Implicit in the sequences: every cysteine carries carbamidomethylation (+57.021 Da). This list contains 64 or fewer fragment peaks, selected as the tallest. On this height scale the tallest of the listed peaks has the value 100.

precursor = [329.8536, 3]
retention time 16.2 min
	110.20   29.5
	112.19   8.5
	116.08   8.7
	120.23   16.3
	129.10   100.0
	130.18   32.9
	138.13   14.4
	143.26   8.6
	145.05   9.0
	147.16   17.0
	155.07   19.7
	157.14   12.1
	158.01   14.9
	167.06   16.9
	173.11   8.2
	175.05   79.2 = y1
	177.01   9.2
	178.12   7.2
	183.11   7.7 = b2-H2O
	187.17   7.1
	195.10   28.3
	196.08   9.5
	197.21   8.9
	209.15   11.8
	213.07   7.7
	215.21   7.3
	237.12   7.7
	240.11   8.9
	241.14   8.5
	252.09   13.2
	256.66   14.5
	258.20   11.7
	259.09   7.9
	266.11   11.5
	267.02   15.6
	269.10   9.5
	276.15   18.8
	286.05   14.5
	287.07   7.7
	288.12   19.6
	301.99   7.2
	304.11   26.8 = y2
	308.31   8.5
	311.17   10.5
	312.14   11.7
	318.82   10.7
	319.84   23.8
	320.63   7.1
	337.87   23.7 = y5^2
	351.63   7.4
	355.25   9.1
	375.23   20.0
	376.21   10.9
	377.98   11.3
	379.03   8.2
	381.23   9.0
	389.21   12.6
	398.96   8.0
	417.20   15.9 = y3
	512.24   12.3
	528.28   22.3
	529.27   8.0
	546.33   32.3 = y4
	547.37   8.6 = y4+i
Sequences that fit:
- EAIKEIER [very high, 98%]
Modifications: none
Molecular formula: C42H74N12O15
Explained intensity: 19%
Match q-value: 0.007
Precursor neutral mass: 986.539 Da
Residues the ladder does not order: E1-I3

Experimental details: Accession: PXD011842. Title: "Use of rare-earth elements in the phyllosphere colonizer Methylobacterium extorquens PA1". Sample source (organism): Methylorubrum extorquens PA1. enzyme=trypsin. Instrument: Orbitrap Fusion (fragmentation by HCD). Expect fragment mass errors of up to 0.5 m/z.